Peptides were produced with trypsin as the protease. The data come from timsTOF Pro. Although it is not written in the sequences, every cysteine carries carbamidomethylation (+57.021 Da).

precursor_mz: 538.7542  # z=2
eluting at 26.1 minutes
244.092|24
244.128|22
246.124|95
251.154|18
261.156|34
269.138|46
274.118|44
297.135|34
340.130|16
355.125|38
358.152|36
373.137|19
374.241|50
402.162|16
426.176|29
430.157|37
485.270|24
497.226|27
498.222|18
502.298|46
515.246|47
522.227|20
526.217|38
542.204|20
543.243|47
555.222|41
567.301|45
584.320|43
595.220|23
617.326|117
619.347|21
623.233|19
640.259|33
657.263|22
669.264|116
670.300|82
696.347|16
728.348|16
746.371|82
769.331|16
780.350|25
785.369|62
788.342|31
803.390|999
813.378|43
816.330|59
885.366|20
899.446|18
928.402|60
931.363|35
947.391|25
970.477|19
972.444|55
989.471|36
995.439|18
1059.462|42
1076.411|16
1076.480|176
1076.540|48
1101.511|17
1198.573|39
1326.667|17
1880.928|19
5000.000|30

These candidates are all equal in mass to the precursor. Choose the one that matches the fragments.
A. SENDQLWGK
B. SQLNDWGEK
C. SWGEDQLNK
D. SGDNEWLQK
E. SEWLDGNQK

(C)

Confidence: firm
Assignments:
mz,ion
803.390,y7
617.326,y5
246.124,a2
746.371,y6
972.444,y8-17
374.241,y3
502.298,y4
274.118,b2
355.125,internal-EDQ-18
430.157,internal-GEDQ
989.471,y8
261.156,y2
485.270,y4-17
244.092,internal-DQ
244.128,y2-17
373.137,internal-EDQ